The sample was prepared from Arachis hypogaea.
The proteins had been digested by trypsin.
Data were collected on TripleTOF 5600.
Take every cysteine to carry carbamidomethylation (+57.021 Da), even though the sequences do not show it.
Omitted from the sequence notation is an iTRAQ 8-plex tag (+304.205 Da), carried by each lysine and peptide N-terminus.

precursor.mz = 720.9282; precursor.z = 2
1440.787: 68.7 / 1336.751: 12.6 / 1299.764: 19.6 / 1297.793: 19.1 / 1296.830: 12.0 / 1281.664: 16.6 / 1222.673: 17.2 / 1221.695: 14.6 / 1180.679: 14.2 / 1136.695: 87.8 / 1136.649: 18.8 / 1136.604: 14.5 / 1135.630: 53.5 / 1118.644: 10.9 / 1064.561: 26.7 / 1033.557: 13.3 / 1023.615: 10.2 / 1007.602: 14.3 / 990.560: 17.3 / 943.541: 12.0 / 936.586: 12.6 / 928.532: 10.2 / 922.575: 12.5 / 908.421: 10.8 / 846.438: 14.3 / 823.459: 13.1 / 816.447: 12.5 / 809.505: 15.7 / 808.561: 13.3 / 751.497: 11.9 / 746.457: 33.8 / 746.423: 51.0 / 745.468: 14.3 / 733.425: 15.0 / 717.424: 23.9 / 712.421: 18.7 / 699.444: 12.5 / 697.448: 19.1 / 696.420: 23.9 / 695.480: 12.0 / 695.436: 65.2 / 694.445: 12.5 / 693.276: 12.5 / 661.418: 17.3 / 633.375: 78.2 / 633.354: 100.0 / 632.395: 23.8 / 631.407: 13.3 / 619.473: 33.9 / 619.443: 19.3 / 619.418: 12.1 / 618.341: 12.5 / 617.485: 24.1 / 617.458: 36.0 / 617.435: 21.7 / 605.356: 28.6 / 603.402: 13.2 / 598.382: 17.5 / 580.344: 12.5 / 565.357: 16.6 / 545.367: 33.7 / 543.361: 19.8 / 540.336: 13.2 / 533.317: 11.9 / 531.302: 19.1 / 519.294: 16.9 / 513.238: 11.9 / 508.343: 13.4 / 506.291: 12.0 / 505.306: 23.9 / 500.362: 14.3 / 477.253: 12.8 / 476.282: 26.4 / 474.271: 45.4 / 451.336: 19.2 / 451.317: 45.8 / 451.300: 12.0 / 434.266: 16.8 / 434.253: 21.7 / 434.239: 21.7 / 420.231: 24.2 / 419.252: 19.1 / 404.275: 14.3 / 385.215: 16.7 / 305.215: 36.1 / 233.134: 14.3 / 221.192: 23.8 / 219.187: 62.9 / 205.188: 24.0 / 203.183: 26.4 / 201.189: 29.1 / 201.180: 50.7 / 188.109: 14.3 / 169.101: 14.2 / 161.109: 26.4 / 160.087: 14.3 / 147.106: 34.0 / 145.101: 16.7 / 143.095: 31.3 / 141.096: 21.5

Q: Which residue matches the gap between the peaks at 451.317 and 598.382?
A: The gap is 147.065, which matches phenylalanine (F), residue mass 147.068.

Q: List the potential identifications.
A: EAQIPFK [99%]

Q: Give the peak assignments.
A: b_1 at 434.253; y_1 at 451.317; y_2 at 598.382; a_3 at 605.356; b_3 at 633.354; y_3 at 695.436; p-NH3++ at 712.421; b_4 at 746.423; y_5 at 936.586; b_6 at 990.560; y_6 at 1007.602

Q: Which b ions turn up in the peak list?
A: b1, b3, b4 and b6.

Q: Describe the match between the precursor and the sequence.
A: The calculated m/z is 720.9372, so the error is -12.4 ppm.